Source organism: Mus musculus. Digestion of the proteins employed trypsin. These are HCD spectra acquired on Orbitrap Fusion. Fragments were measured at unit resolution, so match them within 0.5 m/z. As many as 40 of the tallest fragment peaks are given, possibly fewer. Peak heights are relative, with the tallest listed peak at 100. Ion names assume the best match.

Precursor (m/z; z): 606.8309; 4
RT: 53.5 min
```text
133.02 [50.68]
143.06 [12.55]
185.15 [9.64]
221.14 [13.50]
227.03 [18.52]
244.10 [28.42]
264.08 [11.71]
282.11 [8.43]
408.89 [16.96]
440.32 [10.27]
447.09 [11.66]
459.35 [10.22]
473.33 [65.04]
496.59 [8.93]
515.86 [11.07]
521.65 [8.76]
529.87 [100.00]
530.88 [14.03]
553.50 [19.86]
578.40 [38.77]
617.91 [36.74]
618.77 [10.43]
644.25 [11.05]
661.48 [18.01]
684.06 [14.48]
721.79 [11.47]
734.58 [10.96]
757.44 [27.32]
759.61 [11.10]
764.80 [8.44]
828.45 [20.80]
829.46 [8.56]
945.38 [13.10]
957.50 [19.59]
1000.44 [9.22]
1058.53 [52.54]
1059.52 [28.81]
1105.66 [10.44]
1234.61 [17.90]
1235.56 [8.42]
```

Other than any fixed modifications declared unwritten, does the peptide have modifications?
No modification to report.

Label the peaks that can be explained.
133.02 y1 +N | 644.25 y5 | 757.44 y6 +L | 828.45 y7 +A | 957.50 y8 +E | 408.89 b8^2+ | 945.38 b9 +E | 473.33 b9^2+ | 1058.53 b10 +L | 529.87 b10^2+ | 578.40 b11^2+ +P | 734.58 b14^2+ +PSQ | 721.79 b20^3+ | 764.80 b21^3+ +E | 244.10 y2-H2O | 1234.61 b12-H2O | 617.91 b12-H2O^2+ | 143.06 a2 | 684.06 y12^2+ or b19^3+ | 829.46 y7 13C | 1059.52 b10 13C | 1235.56 b12-H2O 13C

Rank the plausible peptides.
1) GIPRSPAHELPPSQEALRLLEN, 0.99

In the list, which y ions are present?
y1, y5, y6, y7 and y8.